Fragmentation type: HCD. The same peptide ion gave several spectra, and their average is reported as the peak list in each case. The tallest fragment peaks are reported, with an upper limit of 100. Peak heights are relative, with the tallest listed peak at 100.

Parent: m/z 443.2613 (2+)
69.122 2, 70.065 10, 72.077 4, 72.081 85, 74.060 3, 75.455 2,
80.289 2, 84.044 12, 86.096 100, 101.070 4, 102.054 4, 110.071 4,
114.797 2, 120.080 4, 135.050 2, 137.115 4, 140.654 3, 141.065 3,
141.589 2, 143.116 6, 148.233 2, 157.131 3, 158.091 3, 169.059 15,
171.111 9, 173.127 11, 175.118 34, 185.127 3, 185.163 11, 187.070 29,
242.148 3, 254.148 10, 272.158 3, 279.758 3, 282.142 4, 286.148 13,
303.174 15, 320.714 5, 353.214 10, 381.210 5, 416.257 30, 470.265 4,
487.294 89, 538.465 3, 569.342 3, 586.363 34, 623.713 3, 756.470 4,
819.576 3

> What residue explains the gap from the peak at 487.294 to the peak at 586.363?
The distance between the peaks is 99.069, which fits the residue mass of valine (V), 99.068.

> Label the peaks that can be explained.
ion	m/z
imm V	72.081
imm E-18	84.044
imm L/I	86.096
imm Q	101.070
a1	102.054
internal GL-28	143.116
internal AL-28	157.131
y1-17	158.091
b2-18	169.059
internal GL	171.111
y1	175.118
internal AL	185.127
b2	187.070
internal LQ	242.148
a3	272.158
b3-18	282.142
y2-17	286.148
y2	303.174
b4-18	381.210
y3	416.257
y4	487.294
y5-17	569.342
y5	586.363
y7	756.470

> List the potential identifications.
EGLVALQR - 0.99

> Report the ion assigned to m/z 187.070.
m/z 187.070 = b2; the first 2 residues (EG), charge 1+.

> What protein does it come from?
Lipopolysaccharide-binding protein (Lbp, Q61805), residues 45 to 52.

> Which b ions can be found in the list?
b2.

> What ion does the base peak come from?
m/z 86.096 = imm L/I; the immonium ion of leucine or isoleucine.